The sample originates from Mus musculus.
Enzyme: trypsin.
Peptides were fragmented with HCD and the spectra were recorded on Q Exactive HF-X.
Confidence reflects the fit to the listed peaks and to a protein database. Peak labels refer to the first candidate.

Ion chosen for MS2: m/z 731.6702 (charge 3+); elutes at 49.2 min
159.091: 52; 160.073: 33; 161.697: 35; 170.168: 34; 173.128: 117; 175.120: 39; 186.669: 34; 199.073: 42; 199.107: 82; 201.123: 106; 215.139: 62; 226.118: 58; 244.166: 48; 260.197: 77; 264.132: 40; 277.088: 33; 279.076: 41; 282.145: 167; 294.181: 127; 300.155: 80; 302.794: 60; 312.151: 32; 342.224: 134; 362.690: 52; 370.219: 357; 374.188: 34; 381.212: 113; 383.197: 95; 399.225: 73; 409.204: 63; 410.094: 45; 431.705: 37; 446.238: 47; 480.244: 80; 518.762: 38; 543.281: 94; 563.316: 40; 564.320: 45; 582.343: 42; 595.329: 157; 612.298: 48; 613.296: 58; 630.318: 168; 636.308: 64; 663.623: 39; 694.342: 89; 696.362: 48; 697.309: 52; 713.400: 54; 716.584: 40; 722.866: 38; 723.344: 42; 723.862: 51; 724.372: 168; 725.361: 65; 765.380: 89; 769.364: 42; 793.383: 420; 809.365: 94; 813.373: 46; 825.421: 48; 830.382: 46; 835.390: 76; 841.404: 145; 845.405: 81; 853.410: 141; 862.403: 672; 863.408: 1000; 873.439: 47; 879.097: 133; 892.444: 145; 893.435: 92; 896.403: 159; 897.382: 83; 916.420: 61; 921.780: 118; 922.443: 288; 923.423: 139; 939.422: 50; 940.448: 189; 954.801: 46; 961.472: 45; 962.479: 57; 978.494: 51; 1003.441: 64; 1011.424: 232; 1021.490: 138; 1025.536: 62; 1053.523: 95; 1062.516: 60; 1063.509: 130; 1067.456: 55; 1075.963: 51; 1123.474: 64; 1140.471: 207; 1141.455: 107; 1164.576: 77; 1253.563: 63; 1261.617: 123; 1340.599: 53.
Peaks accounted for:
mz,ion
294.181,y2 +FK
409.204,y3 +D
480.244,y4 +A
694.342,y6 +VD
809.365,y7 +D
896.403,y8 +S
1011.424,y9 +D
1140.471,y10 +E
1253.563,y11 +L
1340.599,y12 +S
370.219,b3 +RNV
595.329,b5 +PQ
724.372,b6 +E
362.690,b6(2+)
853.410,b7 +E
940.448,b8 +S
1053.523,b9 +L
922.443,b8-H2O
923.423,b8-NH3
518.762,b9-NH3(2+)
1164.576,b10-H2O
342.224,a3
825.421,a7
1025.536,a9
Hits:
- RNVPQEESLEDSDVDADFK [near certain, 99%]
Theoretical neutral mass: 2191.9869 Da; Error: +0.8 ppm; Matched intensity: 31%; Bonds covered: 13 of 18; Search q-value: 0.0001; Protein: Importin subunit alpha-4 (Kpna3, O35344); Position in protein: 49-67; Taxon: Mus musculus; Neutral mass: 2191.989 Da
Another precursor seems to contribute: SLPTTVPESPNYR (2+, m/z 730.87): y1 175.120, b2 201.123, b4 399.225, y5 636.308, y7 862.403, y8 961.472, y9 1062.516